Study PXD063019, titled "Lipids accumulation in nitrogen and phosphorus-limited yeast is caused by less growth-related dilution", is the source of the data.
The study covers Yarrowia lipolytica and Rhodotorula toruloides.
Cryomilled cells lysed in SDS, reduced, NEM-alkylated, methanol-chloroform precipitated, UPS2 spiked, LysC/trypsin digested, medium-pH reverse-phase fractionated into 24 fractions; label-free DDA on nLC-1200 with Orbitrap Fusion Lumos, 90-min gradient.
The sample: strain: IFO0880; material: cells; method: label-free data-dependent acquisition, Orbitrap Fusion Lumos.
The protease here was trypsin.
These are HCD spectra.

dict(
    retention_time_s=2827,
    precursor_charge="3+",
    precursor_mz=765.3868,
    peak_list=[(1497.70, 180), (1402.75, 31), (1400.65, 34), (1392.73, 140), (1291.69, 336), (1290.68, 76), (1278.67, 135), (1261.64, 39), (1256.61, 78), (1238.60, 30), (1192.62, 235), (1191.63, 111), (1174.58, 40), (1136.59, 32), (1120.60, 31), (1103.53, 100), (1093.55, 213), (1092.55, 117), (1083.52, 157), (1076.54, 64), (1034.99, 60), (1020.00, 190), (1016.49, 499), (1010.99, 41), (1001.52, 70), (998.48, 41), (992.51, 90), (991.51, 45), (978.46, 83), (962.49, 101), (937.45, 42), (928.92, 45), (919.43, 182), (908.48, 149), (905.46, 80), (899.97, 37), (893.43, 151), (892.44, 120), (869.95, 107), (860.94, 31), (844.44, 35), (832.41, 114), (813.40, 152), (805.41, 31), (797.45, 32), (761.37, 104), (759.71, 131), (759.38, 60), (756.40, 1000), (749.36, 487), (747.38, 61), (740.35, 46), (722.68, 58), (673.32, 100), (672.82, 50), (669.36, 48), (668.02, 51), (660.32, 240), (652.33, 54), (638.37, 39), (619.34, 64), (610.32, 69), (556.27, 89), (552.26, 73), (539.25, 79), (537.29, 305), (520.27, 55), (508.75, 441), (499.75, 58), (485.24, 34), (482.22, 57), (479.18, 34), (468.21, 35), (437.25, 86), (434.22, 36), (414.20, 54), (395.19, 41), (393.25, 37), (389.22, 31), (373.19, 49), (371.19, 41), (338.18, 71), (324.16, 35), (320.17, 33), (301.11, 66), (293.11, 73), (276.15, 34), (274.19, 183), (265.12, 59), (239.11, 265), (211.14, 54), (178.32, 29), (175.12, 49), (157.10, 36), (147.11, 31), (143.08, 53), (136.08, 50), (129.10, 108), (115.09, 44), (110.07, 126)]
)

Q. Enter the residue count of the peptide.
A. 23 residues long.

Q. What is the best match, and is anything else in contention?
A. AALDNALKPPEASPSATPESAEK 99%

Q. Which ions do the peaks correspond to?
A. 115.09 [a2] | 129.10 [y1-H2O] | 143.08 [b2] | 147.11 [y1] | 301.11 [internal DNA] | 324.16 [internal PPE] | 371.19 [b4] | 395.19 [internal PPEA] | 414.20 [internal ALDN] | 434.22 [y4] | 468.21 [b5-NH3] | 482.22 [internal PPEAS] | 485.24 [b5] | 499.75 [y10-H2O++] | 508.75 [y10++] | 539.25 [b6-NH3] | 552.26 [y11++] | 556.27 [b6] | 652.33 [b7-NH3] | 660.32 [y6] | 669.36 [b7] | 740.35 [y15-H2O++] | 749.36 [y15++] | 759.38 [precursor-H2O+++] | 759.71 [precursor-NH3+++] | 761.37 [y7] | 797.45 [b8] | 813.40 [y16++] | 832.41 [y8] | 860.94 [y17-H2O++] | 869.95 [y17++] | 905.46 [y18++] | 919.43 [y9] | 962.49 [y19++] | 998.48 [y10-H2O] | 1010.99 [y20-H2O++] | 1016.49 [y10] | 1020.00 [y20++] | 1076.54 [y21++] | 1103.53 [y11] | 1120.60 [b11] | 1191.63 [b12] | 1261.64 [b13-NH3] | 1278.67 [b13] | 1400.65 [y14] | 1497.70 [y15]
Likely interfering peptide: HTVVTVSTVTDDVR (2+, m/z 764.90): 175.12 [y1] | 239.11 [b2] | 274.19 [y2] | 338.18 [b3] | 389.22 [y3] | 437.25 [b4] | 892.44 [y8] | 991.51 [y9] | 1092.55 [y10] | 1290.68 [y12]